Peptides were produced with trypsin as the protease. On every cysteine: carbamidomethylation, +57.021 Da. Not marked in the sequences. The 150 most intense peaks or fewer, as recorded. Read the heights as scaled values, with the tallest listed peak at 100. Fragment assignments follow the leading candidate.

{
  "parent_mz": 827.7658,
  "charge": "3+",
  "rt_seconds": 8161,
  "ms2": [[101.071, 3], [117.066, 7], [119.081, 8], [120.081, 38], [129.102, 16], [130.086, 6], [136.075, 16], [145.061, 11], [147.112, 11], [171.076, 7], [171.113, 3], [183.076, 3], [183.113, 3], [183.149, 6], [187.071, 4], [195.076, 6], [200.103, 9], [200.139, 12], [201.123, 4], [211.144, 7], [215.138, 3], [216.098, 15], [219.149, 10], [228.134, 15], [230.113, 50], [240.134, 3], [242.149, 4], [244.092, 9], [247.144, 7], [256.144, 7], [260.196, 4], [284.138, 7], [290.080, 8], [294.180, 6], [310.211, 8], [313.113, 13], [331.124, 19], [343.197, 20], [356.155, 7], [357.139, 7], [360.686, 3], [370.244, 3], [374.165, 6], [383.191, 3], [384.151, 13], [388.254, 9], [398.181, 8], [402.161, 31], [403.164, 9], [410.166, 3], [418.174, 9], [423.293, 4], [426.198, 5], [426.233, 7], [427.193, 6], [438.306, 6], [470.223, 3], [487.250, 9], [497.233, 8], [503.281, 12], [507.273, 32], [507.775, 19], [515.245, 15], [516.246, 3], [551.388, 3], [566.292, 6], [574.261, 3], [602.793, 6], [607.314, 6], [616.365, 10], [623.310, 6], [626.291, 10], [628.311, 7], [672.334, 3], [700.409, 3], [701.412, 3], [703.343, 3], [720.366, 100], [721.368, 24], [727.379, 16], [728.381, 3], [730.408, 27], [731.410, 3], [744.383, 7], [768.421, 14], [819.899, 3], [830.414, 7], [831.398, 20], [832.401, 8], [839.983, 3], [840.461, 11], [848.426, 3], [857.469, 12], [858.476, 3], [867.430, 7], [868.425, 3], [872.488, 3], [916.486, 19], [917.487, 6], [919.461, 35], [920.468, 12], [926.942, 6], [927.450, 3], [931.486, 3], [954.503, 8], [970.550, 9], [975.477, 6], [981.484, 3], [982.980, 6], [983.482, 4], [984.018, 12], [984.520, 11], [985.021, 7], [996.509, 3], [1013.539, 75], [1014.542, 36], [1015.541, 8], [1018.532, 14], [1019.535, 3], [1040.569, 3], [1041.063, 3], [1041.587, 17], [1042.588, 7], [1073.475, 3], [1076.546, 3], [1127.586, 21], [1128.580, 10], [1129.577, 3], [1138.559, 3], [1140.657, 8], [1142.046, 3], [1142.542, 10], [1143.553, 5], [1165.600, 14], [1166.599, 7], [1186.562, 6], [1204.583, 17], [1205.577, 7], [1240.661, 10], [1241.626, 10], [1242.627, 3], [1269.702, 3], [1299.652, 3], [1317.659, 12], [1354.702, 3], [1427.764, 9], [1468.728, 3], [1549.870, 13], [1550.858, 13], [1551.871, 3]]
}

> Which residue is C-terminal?
Residue: lysine (K).

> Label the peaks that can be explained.
1013.539 = y8+ | 1014.542 = y8+ iso1 | 507.273 = y8++ | 402.161 = b5+ | 730.408 = y6+ | 1127.586 = y9+ | 331.124 = b4+ | 916.486 = y7+ | 507.775 = y8++ iso1 | 129.102 = y1-H2O+ | 515.245 = b6+ | 216.098 = b3+ | 313.113 = b4-H2O+ | 384.151 = b5-H2O+ | 1549.870 = y13+ | 503.281 = y4+ | 984.018 = y16++ | 147.112 = y1+ | 145.061 = b2+ | 984.520 = y16++ iso1 | 1241.626 = b12+ | 1142.542 = b11+ | 1128.580 = y9+ iso1 | 616.365 = y5+ | 626.291 = int. PWNID | 1240.661 = y10+ | 388.254 = y3+ | 487.250 = a6+ | 418.174 = int. CEK | 403.164 = int. ICE | 244.092 = int. GAD | 497.233 = b6-H2O+ | 1015.541 = y8+ iso2 | 310.211 = int. PLV | 398.181 = int. NPW | 985.021 = y16++ iso2 | 867.430 = b16-H2O++ | 117.066 = a2+ | 374.165 = a5+ | 130.086 = y1-NH3+ | 917.487 = y7+ iso1 | 438.306 = int. KPLV | 1143.553 = b11+ iso1 | 260.196 = y2+ | 423.293 = int. PLVL | 1041.063 = y17++ iso1 | 731.410 = y6+ iso1 | 1242.627 = b12+ iso1 | 1354.702 = b13+ | 1129.577 = y9+ iso2 | 101.071 = imm(Q) | 516.246 = b6+ iso1 | 370.244 = y3-H2O+ | 996.509 = y8-NH3+ | 1040.569 = y17++ | 981.484 = b18-NH3++

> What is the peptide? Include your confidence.
SGADAICEKPLVLNPWNIDQLK (confident)